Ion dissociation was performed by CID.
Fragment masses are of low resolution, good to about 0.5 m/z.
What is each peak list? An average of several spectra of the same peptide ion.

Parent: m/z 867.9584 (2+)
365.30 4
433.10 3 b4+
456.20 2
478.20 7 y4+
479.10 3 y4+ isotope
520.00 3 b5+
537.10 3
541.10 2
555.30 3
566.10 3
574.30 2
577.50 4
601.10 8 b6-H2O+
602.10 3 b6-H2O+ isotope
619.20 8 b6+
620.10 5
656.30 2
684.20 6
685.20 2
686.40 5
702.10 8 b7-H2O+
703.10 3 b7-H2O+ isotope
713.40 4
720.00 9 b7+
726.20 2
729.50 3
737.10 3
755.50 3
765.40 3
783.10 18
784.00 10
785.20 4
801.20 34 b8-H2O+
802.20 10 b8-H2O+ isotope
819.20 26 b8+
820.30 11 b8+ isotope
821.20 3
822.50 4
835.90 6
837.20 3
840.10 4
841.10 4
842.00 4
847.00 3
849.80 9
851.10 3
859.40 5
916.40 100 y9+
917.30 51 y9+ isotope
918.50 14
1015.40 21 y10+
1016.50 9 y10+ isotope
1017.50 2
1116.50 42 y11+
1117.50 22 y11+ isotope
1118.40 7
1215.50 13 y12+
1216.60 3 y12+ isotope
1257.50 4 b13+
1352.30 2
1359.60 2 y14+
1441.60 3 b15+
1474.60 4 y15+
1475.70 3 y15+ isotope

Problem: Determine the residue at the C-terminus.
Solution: The residue is lysine (K).

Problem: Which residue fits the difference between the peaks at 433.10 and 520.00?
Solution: Gap of 86.90 observed, consistent with residue mass 87.03 for serine (S).

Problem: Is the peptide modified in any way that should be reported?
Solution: Yes, the following: oxidation on M1.

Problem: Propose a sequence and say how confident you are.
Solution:
#1 M(ox)IDGSVTVGPNAVLAFK [99%]

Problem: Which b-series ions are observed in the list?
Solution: b4, b5, b6, b7, b8, b13 and b15.